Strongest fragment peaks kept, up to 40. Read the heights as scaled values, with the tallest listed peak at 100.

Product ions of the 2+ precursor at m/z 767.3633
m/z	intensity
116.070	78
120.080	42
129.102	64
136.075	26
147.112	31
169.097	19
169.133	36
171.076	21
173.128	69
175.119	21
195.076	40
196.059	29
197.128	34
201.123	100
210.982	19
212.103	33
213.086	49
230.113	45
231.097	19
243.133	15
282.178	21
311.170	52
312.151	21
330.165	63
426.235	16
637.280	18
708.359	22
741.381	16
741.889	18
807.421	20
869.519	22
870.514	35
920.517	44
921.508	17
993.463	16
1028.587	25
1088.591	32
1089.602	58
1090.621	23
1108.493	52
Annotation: y(1) = 116.070, y(2) = 230.113, y(4) = 426.235, b(2) = 231.097, b(5) = 637.280, b(8) = 993.463, b(9) = 1108.493, y(2)-H2O = 212.103, y(3)-H2O = 311.170, y(3)-NH3 = 312.151, b(2)-H2O = 213.086, imm Y = 136.075
Candidates:
1) TEDKYGWLDPVNP, probability 0.99
PTMs: none
Error: -1.7 ppm

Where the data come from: Proteolysis: trypsin. Tandem mass spectra were obtained on Q Exactive HF.